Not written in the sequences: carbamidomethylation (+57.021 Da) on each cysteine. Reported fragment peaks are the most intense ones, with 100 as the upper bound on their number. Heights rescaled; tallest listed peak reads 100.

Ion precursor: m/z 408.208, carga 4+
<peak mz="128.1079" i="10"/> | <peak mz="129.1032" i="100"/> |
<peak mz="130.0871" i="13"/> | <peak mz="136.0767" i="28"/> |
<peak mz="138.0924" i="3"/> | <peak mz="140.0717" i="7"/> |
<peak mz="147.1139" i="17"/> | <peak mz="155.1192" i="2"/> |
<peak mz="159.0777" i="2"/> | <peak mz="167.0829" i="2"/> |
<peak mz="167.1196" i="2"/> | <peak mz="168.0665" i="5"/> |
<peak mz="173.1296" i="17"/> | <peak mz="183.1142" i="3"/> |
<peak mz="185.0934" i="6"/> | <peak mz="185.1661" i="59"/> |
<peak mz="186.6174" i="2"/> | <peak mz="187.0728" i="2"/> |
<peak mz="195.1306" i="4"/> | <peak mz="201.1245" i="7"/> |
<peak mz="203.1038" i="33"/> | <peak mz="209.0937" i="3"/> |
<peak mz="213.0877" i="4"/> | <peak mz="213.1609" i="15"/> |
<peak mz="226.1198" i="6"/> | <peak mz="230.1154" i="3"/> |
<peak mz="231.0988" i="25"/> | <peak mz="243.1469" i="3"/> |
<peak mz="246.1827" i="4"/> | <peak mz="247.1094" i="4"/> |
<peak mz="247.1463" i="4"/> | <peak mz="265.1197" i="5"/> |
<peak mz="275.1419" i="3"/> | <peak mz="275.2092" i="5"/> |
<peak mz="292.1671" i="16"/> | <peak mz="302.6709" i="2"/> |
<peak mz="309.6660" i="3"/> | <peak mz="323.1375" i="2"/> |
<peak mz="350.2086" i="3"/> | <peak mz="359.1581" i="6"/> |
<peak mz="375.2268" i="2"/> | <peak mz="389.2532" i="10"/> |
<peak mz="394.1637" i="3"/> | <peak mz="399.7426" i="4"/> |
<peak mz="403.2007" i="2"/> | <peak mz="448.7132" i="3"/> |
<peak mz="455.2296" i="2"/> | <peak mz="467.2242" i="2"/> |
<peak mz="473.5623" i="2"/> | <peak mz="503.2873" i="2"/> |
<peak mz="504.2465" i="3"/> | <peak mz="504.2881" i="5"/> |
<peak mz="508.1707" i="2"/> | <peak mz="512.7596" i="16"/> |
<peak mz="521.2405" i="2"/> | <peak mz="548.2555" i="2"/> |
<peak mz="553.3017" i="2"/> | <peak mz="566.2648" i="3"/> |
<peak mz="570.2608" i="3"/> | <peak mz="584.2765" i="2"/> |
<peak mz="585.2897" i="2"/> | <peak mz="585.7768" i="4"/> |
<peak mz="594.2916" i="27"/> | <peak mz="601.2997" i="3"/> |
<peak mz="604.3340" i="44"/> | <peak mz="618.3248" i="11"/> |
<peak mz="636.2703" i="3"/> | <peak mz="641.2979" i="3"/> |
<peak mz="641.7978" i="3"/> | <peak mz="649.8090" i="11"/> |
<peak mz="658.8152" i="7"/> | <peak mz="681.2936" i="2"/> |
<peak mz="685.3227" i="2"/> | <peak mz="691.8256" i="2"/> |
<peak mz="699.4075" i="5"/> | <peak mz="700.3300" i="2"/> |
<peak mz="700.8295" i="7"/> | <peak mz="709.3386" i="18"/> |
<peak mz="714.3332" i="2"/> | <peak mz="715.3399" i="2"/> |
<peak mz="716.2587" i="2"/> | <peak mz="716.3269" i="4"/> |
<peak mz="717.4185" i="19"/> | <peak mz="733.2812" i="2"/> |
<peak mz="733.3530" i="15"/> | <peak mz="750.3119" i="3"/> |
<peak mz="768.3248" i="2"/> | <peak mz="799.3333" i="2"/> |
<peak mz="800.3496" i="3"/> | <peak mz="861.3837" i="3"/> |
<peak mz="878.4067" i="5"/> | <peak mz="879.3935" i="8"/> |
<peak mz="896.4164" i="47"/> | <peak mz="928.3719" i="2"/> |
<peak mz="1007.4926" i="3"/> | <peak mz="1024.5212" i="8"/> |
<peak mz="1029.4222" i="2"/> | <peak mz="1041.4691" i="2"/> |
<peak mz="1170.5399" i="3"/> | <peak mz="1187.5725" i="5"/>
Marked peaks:
ion	m/z
y1	147.1139
y2	275.2092
y3	389.2532
y3^2	195.1306
y5	618.3248
y5^2	309.6660
y6	733.3530
y7	896.4164
y7^2	448.7132
y8	1024.5212
y8^2	512.7596
y9	1187.5725
y9^2	594.2916
y10^2	658.8152
y11^2	709.3386
b2	213.1609
y1-H2O	129.1032
y1-NH3	130.0871
y3-NH3^2	186.6174
y5-NH3	601.2997
y6-H2O	715.3399
y6-NH3	716.3269
y7-H2O	878.4067
y7-NH3	879.3935
y8-NH3	1007.4926
y8-NH3^2	504.2465
y9-NH3	1170.5399
y9-H2O^2	585.2897
y9-NH3^2	585.7768
y10-H2O^2	649.8090
y11-H2O^2	700.3300
y11-NH3^2	700.8295
a2	185.1661
int(VT-CO)	173.1296
int(VT-H2O)	183.1142
int(VT)	201.1245
int(TE-CO)	203.1038
int(TE-H2O)	213.0877
int(TE)	231.0988
int(NK)	243.1469
int(YK)	292.1671
int(TEY)	394.1637
int(YKY)	455.2296
int(YDND)	508.1707
int(KYDN)	521.2405
int(YKYD)	570.2608
int(EYKY)	584.2765
imm(Y)	136.0767
Possible sequences:
* IVTEYKYDNDNKK	very high
Formula: C72H112N18O25
Calculated mass: 1628.8046 Da
Backbone bonds with an ion: 10 of 12
Protein: Eukaryotic translation initiation factor 3 subunit G (LOC113494963, A0A7E5VLY5)
Protein's organism: Trichoplusia ni
Observed mass: 1628.803 Da
Order not fixed by the main ion series: I1-V2, N9-D10

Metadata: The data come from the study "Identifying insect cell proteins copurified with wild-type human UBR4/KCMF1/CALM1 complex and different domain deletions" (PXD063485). The sample under study is from Trichoplusia ni. The sample: strain: High Five cells; material: purified recombinant human UBR4/KCMF1/CALM1 complex with copurified insect proteins; extract: HisTrap affinity and size-exclusion purification. Proteins were subjected to digestion with trypsin. The spectra come from Orbitrap Exploris 480, and fragmentation was by HCD.